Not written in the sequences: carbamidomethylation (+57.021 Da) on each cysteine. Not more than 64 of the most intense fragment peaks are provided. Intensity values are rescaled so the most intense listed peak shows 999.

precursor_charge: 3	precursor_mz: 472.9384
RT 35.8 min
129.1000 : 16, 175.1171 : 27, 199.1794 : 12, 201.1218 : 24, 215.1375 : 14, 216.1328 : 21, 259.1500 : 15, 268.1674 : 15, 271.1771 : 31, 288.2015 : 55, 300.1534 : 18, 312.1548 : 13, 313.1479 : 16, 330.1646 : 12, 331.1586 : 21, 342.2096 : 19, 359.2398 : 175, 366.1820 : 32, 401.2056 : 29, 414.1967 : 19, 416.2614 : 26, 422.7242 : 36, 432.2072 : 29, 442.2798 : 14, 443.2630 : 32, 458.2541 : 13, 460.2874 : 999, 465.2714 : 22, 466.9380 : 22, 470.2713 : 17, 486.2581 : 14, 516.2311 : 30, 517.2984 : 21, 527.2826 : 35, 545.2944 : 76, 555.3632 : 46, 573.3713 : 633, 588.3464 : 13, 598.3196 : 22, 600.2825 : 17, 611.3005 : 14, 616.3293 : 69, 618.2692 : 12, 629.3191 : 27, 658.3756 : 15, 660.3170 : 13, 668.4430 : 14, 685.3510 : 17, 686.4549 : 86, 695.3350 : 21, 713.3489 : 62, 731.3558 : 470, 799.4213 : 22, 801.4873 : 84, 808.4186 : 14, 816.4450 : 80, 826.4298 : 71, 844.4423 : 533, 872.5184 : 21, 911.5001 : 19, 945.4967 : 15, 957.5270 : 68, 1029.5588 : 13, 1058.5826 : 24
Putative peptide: SKDTIADIITAIR [99%]
Modified residues: none; Share of listed intensity explained: 90%; Bond coverage: 11 of 12; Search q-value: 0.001; Precursor neutral mass: 1415.793 Da
Peak assignments:
129.1000 : 16 (?), 175.1171 : 27 (y1), 199.1794 : 12 (?), 201.1218 : 24 (?), 215.1375 : 14 (int(TI)), 216.1328 : 21 (b2), 259.1500 : 15 (?), 268.1674 : 15 (?), 271.1771 : 31 (y2-NH3), 288.2015 : 55 (y2), 300.1534 : 18 (b6-NH3^2+), 312.1548 : 13 (int(DTI-H2O)), 313.1479 : 16 (b3-H2O), 330.1646 : 12 (int(DTI)), 331.1586 : 21 (b3), 342.2096 : 19 (y3-NH3), 359.2398 : 175 (y3), 366.1820 : 32 (b7^2+), 401.2056 : 29 (int(DTIA)), 414.1967 : 19 (b4-H2O), 416.2614 : 26 (?), 422.7242 : 36 (b8^2+), 432.2072 : 29 (b4), 442.2798 : 14 (y4-H2O), 443.2630 : 32 (y4-NH3), 458.2541 : 13 (?), 460.2874 : 999 (y4), 465.2714 : 22 (?), 466.9380 : 22 (p-H2O^3+), 470.2713 : 17 (?), 486.2581 : 14 (?), 516.2311 : 30 (?), 517.2984 : 21 (a5), 527.2826 : 35 (b5-H2O), 545.2944 : 76 (b5), 555.3632 : 46 (y5-H2O), 573.3713 : 633 (y5), 588.3464 : 13 (?), 598.3196 : 22 (b6-H2O), 600.2825 : 17 (?), 611.3005 : 14 (?), 616.3293 : 69 (b6), 618.2692 : 12 (?), 629.3191 : 27 (?), 658.3756 : 15 (?), 660.3170 : 13 (?), 668.4430 : 14 (y6-H2O), 685.3510 : 17 (?), 686.4549 : 86 (y6), 695.3350 : 21 (?), 713.3489 : 62 (b7-H2O), 731.3558 : 470 (b7), 799.4213 : 22 (?), 801.4873 : 84 (y7), 808.4186 : 14 (?), 816.4450 : 80 (a8), 826.4298 : 71 (b8-H2O), 844.4423 : 533 (b8), 872.5184 : 21 (y8), 911.5001 : 19 (?), 945.4967 : 15 (?), 957.5270 : 68 (b9), 1029.5588 : 13 (?), 1058.5826 : 24 (b10)

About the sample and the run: Sample details: material: purified virions; extract: phosphopeptide enrichment (IMAC). Enzyme used for proteolysis: trypsin. The instrument was TripleTOF 5600.